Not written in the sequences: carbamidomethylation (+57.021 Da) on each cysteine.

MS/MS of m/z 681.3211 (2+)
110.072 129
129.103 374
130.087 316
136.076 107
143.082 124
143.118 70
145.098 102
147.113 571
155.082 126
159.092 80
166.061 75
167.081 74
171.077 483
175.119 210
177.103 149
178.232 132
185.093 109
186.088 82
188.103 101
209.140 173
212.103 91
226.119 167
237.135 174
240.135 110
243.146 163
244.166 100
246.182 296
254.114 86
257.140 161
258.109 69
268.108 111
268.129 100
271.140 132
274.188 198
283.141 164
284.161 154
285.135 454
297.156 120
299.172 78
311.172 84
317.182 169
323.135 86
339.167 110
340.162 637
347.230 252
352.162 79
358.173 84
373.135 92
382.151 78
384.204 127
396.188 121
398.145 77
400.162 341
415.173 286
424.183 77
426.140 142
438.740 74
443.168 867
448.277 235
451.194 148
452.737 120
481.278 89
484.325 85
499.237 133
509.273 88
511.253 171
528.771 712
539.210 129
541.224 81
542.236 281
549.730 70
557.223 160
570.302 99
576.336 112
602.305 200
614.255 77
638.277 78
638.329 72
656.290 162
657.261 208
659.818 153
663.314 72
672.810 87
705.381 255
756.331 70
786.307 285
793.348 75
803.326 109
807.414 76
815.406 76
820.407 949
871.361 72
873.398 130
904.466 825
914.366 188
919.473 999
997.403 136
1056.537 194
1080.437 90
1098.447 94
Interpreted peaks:
m/z 147.113: y1+ +K
m/z 246.182: y2+ +V
m/z 347.230: y3+ +T
m/z 448.277: y4+ +T
m/z 576.336: y5+ +Q
m/z 705.381: y6+ +E
m/z 820.407: y7+ +D
m/z 919.473: y8+ +V
m/z 1056.537: y9+ +H
m/z 528.771: y9++
m/z 602.305: y10++ +F
m/z 443.168: b3+ +[Carbamyl]-DFH
m/z 542.236: b4+ +V
m/z 657.261: b5+ +D
m/z 786.307: b6+ +E
m/z 914.366: b7+ +Q
m/z 129.103: y1-H2O+
m/z 130.087: y1-NH3+
m/z 997.403: b8-H2O+
m/z 1098.447: b9-H2O+
m/z 549.730: b9-H2O++
m/z 415.173: a3+
m/z 672.810: parent-NH3++
m/z 209.140: internal HV-CO
m/z 237.135: internal HV
m/z 257.140: internal FH-CO
m/z 258.109: internal EQ
m/z 285.135: internal FH
m/z 352.162: internal HVD
m/z 373.135: internal DEQ
m/z 384.204: internal FHV
m/z 110.072: immonium H
Sequences that fit:
1) [Carbamyl]-DFHVDEQTTVK, 0.85
Modifications: carbamylation on the N-terminus; Chemical formula: C58H88N16O22; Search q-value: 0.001; From protein: Alpha-1-antiproteinase (SERPINA1, P34955); Species: Bos taurus

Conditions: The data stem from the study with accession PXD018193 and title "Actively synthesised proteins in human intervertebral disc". Derived from Homo sapiens. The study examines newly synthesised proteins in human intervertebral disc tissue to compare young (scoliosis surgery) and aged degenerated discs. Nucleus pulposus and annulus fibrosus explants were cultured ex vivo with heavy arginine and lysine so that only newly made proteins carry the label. Sample details: material: nucleus pulposus; treatment: ex vivo explant culture with heavy arginine and lysine in hypoxia (1% oxygen); time: 7 days; medium: arginine- and lysine-free alpha-MEM with 10% dialysed FBS, Arg6 and Lys4. The protein sample was treated with trypsin for digestion. Data were collected with HCD fragmentation on Orbitrap Fusion Lumos.